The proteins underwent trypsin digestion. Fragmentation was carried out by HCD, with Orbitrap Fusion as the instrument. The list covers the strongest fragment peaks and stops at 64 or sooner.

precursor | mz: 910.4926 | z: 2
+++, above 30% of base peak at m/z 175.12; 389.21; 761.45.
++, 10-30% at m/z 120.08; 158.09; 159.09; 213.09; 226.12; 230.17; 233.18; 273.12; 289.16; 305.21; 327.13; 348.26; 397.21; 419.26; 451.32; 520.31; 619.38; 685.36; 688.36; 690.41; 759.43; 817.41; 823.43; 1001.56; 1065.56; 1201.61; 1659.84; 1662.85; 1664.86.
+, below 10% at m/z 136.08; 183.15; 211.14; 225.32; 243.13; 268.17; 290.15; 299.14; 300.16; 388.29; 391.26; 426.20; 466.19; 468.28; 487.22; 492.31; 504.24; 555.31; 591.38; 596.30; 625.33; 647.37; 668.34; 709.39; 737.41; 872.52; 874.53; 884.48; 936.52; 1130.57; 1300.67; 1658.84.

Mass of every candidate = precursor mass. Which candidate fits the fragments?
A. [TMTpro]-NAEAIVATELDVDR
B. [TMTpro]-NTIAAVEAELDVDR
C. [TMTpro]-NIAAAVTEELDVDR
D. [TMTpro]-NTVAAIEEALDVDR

The answer is D, [TMTpro]-NTVAAIEEALDVDR. A count of matched b and y ions gives 5 for A, 9 for B, 5 for C and 15 for D.

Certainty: 0.99
Labelled peaks: 158.09 (y1-17), 175.12 (y1), 243.13 (internal IE), 273.12 (y2-17), 290.15 (y2), 300.16 (internal ALD), 305.21 (whole tag), 389.21 (y3), 391.26 (a1), 419.26 (b1), 487.22 (y4-17), 492.31 (a2), 504.24 (y4), 520.31 (b2), 591.38 (a3), 619.38 (b3), 688.36 (y6), 690.41 (b4), 761.45 (b5), 817.41 (y7), 874.53 (b6), 1130.57 (y10), 1201.61 (y11), 1300.67 (y12)